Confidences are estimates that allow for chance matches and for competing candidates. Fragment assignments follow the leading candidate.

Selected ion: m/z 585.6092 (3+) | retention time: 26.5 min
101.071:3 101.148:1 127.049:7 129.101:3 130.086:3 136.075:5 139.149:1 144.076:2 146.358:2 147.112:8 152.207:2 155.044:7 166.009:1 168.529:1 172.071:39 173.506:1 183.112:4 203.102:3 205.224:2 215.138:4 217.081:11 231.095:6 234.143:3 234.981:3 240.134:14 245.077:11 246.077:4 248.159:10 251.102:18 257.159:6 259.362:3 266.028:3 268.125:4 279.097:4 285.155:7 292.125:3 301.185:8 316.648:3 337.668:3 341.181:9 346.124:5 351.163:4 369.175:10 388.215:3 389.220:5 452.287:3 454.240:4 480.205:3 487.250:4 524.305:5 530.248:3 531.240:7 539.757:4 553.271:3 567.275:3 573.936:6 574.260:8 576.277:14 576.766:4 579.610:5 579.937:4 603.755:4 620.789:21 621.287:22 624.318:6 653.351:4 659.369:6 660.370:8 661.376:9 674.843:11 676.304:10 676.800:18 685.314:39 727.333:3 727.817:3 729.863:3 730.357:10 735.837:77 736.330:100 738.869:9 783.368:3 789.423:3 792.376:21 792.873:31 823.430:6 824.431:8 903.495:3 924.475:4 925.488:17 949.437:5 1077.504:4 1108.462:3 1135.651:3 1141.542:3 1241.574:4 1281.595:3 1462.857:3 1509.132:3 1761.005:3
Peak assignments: 735.837 (y11^2), 172.071 (b2), 685.314 (y10^2), 792.873 (y12^2 M+1), 621.287 (y9^2 M+1), 792.376 (y12^2), 620.789 (y9^2), 676.800 (y10-NH3^2), 676.304 (y10-H2O^2), 369.175 (b4-NH3), 248.159 (y2), 147.112 (y1), 155.044 (b2-NH3), 285.155 (b3), 257.159 (a3), 136.075 (Y immonium), 579.610 (parent-H2O^3), 524.305 (y4), 579.937 (parent-NH3^3), 268.125 (b3-NH3), 1077.504 (y8), 789.423 (y6), 129.101 (y1-H2O), 530.248 (y8-H2O^2), 783.368 (y12-H2O^2), 101.071 (Q immonium), 130.086 (y1-NH3), 144.076 (a2)
Candidate: GNITEYQC(+57.02)HQYITK - 0.99
Modified residues: carbamidomethylation on C8
Error: -2.0 ppm
Share of listed intensity explained: 45%
Bonds covered: 9 of 13
Neutral mass: 1753.806 Da

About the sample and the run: Recorded for this sample: run type: standard. Fragmentation was done with HCD. Sample: chemically synthesised peptides.